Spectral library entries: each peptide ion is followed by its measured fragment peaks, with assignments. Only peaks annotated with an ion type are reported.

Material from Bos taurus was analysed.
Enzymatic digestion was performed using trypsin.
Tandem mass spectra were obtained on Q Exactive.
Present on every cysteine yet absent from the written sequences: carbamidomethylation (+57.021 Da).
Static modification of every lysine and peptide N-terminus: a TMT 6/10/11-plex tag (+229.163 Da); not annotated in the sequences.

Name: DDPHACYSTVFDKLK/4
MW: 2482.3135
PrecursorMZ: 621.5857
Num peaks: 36
110.072 695 imm(H)
120.081 44 imm(F)
133.043 21 imm(C(cam))
136.076 80 imm(Y)
181.108 42 internal HA-CO
207.124 123 internal PH-CO
209.104 88 internal HA
230.170 264 tag ion
232.075 51 internal AC
235.119 427 internal PH
296.106 44 internal CY-CO
306.156 49 internal PHA
324.101 21 internal CY
345.197 126 b1
347.672 91 b4++
376.276 148 y1
383.190 35 b5++
423.813 156 y3++
460.224 999 b2
463.202 21 b6++
481.327 25 y4++
489.360 67 y2
554.860 59 y5++
557.278 134 b3
604.395 45 y6++
643.022 63 y12+++
654.918 51 y7++
675.373 74 y13+++
694.337 25 b4
698.435 112 y8++
779.967 90 y9++
846.616 23 y3
859.982 121 y10++
895.501 147 y11++
961.646 19 y4
1108.715 24 y5
Conf.: 99%

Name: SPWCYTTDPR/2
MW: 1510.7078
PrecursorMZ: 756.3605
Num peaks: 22
112.087 27 imm(R-NH3)
136.076 42 imm(Y)
157.108 16 y1-H2O
158.092 42 y1-NH3
159.092 19 imm(W)
175.119 325 y1
230.170 248 tag ion
254.161 38 y2-H2O
255.145 90 y2-NH3
272.171 999 y2
284.138 31 internal PW
289.207 51 a1
317.202 96 b1
444.170 27 internal PWC
572.341 19 a3
600.332 23 b3
732.370 21 a4
760.364 34 b4
895.434 11 a5
923.432 19 b5
1222.539 12 b8-H2O
1240.551 145 b8
Conf.: 99%